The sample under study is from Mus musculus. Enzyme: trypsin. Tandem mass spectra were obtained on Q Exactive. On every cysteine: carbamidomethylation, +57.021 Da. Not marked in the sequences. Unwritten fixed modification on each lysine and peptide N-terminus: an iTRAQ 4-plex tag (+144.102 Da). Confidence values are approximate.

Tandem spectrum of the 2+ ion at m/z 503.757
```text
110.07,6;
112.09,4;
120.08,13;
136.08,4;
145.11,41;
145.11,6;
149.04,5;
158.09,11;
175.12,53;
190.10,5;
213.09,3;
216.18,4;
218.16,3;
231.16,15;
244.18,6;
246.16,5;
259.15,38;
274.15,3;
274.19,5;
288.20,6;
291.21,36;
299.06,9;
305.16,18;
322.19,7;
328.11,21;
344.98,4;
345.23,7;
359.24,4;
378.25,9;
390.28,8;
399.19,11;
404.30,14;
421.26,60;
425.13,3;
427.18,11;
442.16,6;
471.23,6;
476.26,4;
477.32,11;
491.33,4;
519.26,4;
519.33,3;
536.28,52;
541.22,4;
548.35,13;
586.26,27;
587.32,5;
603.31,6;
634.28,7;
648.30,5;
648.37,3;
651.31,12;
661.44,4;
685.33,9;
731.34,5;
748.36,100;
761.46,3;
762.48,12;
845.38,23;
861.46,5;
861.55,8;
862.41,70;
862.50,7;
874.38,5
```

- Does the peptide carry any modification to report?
  None.

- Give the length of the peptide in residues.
  7 residues in total.

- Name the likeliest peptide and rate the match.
  * NPDDVFR, 0.99

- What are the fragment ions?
  112.09,Imm-R-NH3
120.08,Imm-F
145.11,tag ion
158.09,y1-NH3
175.12,y1
213.09,internal PD
231.16,a1
259.15,b1
305.16,y2-NH3
322.19,y2
328.11,internal PDD
421.26,y3
427.18,internal PDDV
471.23,b3
519.26,y4-NH3
536.28,y4
586.26,b4
634.28,y5-NH3
651.31,y5
685.33,b5
731.34,y6-NH3
748.36,y6

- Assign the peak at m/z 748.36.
  m/z 748.36 is labelled y6, which refers to the last 6 residues (PDDVFR), charge 1+.

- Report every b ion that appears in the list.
  b1, b3, b4 and b5.